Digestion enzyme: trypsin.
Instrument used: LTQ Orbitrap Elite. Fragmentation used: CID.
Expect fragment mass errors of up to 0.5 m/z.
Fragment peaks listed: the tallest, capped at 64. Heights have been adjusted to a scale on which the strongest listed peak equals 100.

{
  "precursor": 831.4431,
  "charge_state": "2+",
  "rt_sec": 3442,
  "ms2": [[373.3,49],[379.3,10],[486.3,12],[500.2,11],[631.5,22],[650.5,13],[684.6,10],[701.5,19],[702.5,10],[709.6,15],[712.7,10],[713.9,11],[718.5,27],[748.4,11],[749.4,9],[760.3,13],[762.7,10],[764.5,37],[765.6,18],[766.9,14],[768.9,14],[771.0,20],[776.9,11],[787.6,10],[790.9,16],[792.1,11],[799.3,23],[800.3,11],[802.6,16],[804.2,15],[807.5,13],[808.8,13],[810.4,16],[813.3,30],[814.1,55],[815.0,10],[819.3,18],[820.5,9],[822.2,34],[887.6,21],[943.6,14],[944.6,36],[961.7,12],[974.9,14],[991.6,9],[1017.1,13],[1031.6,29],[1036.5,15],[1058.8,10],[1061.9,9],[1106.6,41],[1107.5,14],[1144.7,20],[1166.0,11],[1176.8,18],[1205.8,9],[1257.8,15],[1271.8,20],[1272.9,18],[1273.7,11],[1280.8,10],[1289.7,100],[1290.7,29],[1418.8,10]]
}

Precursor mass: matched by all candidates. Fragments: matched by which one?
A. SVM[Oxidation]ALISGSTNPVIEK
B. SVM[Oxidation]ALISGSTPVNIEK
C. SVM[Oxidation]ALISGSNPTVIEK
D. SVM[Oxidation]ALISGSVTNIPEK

(D)
Matching the b and y ions to the spectrum gives 10 for A, 10 for B, 10 for C and 15 for D.

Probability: 0.99
Fragment matches: y3 at 373.3, y6 at 701.5, y8 at 887.6, y9 at 944.6, y10 at 1031.6, y11 at 1144.7, y12 at 1257.8, b6 at 631.5, b7 at 718.5, b10 at 961.7, b12 at 1176.8, b13 at 1289.7, b10-H2O at 943.6, b13-H2O at 1271.8, p-H2O++ at 822.2, y6 13C at 702.5, b13-H2O 13C at 1272.9, b13 13C at 1290.7